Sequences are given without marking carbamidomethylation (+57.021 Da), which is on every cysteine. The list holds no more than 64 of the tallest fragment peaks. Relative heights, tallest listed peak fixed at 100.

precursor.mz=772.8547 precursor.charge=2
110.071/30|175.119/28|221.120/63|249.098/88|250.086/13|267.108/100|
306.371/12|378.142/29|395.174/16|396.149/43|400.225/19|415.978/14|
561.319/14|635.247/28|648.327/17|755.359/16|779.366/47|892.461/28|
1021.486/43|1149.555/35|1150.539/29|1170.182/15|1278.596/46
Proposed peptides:
#1 EHEQEIMSGTVER, 0.99
Modifications: none
Precursor error: +0.8 ppm
Explained intensity: 73%
From protein: Transcription termination/antitermination protein NusA (nusA, A0A0H2ZL13)
Protein positions: 132-144
Neutral mass: 1543.695 Da
Stretches of unproven order: E1-H2, S8-E12
Ions assigned:
110.071/30 (imm H)|175.119/28 (y1)|221.120/63 (unassigned)|249.098/88 (b2-H2O)|250.086/13 (unassigned)|267.108/100 (b2)|
306.371/12 (unassigned)|378.142/29 (b3-H2O)|395.174/16 (unassigned)|396.149/43 (b3)|400.225/19 (unassigned)|415.978/14 (unassigned)|
561.319/14 (unassigned)|635.247/28 (b5-H2O)|648.327/17 (y6)|755.359/16 (unassigned)|779.366/47 (y7)|892.461/28 (y8)|
1021.486/43 (y9)|1149.555/35 (y10)|1150.539/29 (unassigned)|1170.182/15 (unassigned)|1278.596/46 (y11)

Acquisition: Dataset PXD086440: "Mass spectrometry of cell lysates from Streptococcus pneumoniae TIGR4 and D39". Organisms in this study: Streptococcus pneumoniae TIGR4 and Streptococcus pneumoniae D39. enzyme=trypsin. The mass spectrometer was Q Exactive HF.